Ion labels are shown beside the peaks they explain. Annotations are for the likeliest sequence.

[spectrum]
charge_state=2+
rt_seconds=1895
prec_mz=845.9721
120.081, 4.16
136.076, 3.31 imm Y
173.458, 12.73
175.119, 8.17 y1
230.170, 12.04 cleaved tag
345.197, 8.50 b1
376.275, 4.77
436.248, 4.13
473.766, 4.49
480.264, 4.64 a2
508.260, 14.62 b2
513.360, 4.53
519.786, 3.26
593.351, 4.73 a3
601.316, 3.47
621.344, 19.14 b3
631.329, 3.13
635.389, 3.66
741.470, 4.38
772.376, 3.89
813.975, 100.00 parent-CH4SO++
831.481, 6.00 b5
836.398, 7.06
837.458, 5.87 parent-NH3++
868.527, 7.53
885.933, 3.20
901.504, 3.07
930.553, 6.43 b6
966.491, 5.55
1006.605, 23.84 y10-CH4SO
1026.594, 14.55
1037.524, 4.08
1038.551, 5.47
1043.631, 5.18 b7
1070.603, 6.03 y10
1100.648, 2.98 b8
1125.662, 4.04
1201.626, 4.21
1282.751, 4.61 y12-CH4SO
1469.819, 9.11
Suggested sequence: (tmt)-DYLPLVLGPTAM(ox)R
Confidence in the match: 99%
Mods: a TMT 6/10/11-plex tag on the N-terminus and oxidation on M12 | Formula: C74[13C]4H128N17[15N]O21S | Monoisotopic mass: 1689.9327 Da | Precursor error: -1.8 ppm | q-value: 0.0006 | Residues the ladder does not order: P4-L5, P9-M12

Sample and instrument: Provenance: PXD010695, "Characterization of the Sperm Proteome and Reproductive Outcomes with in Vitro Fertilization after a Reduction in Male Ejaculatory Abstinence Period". The sample comes from Homo sapiens. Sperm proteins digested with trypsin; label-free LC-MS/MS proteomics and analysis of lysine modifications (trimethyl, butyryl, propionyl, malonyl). Conditions of this sample: material: sperm from semen; clinical group: normal. The digesting enzyme was trypsin. Mass spectrometer: Orbitrap Fusion. Fragmentation method: HCD.